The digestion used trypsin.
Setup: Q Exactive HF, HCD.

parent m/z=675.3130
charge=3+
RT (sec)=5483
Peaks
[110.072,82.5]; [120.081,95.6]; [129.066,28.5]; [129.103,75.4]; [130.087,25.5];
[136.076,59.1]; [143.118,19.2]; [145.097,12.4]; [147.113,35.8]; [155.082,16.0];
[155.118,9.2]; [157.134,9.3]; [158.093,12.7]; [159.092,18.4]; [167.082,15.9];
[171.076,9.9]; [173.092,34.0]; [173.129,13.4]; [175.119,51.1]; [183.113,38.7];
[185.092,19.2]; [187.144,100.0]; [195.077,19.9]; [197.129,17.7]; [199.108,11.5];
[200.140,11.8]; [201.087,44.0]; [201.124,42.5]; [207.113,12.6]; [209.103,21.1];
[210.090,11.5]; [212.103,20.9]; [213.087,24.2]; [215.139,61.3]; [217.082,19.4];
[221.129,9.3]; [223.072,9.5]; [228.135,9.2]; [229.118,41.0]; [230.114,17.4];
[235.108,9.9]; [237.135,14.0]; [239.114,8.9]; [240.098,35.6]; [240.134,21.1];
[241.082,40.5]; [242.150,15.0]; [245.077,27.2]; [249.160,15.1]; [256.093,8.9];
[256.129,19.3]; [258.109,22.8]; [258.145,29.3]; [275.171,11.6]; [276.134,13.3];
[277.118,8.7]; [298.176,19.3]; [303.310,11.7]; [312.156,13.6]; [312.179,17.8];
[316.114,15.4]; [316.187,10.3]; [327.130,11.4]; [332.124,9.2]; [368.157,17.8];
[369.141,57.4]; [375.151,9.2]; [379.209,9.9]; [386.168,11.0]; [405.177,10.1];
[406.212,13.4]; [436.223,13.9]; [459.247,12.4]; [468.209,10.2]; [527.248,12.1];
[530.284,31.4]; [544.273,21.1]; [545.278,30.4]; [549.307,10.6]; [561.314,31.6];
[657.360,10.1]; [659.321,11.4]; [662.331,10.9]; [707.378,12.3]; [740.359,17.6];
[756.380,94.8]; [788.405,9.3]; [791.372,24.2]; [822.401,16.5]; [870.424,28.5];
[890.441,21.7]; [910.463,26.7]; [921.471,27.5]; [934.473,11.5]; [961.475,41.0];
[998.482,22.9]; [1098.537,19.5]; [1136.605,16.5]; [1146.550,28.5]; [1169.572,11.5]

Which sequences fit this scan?
LDEATDSFFQNPEAFHR (99%)

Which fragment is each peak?
imm. H 110.072, imm. F 120.081, y(1)-NH3 158.093, y(1) 175.119, a(2) 201.124, b(2) 229.118, y(2) 312.179, internal-DEA 316.114, internal-ATDS 375.151, y(3) 459.247, y(4) 530.284, y(5) 659.321, y(6) 756.380, y(7) 870.424, y(8) 998.482
Probably mixed in: QEQVTTAVAHAVEQQMQK (3+, m/z 676.01): y(1) 147.113, b(2) 258.109, y(2) 275.171, b(3) 386.168, y(3) 406.212, y(5) 662.331, y(6) 791.372, y(7) 890.441, y(8) 961.475, y(9) 1098.537, y(10) 1169.572